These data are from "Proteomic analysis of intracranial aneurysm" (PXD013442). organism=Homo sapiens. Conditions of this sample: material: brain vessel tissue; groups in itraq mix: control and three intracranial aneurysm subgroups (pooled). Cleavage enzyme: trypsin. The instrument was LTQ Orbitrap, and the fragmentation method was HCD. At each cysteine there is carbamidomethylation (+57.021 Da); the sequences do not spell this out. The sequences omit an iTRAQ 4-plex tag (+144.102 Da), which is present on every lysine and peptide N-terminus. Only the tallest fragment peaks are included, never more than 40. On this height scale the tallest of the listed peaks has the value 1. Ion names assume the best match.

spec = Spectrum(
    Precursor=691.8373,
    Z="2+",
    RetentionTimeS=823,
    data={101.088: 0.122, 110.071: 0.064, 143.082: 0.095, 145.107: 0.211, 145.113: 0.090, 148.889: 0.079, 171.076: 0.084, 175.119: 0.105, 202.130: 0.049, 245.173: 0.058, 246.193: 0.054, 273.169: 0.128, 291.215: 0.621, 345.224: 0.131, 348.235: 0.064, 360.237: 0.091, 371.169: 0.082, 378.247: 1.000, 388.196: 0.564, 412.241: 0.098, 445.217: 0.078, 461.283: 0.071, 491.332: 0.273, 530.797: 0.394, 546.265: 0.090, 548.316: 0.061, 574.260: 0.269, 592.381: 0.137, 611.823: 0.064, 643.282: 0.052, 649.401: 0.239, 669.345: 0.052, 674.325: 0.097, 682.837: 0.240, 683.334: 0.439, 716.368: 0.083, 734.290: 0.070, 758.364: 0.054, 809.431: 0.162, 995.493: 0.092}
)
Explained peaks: y1 +K 291.215 | y2 +S 378.247 | y3 +L 491.332 | y4 +T 592.381 | y5 +G 649.401 | y6 +C 809.431 | y8 +GE 995.493 | b1 +Q 273.169 | b2 +D 388.196 | b3 +G 445.217 | b4 +E 574.260 | b5 +C 734.290 | y2-H2O 360.237 | b2-NH3 371.169 | a1 245.173 | a4 546.265 | p-H2O²⁺ 682.837 | p-NH3²⁺ 683.334
Proposed peptides: {"QDGECGTLSK": "probable, 90%"}
Calculated monoisotopic mass: 1381.6751 Da
Error: -10.9 ppm
Bond coverage: 9 of 9
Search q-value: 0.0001
Protein match: Filaggrin-2 (FLG2, Q5D862)
Location: 21-30
Species: Homo sapiens
Observed mass: 1381.660 Da
Residues the ladder does not order: none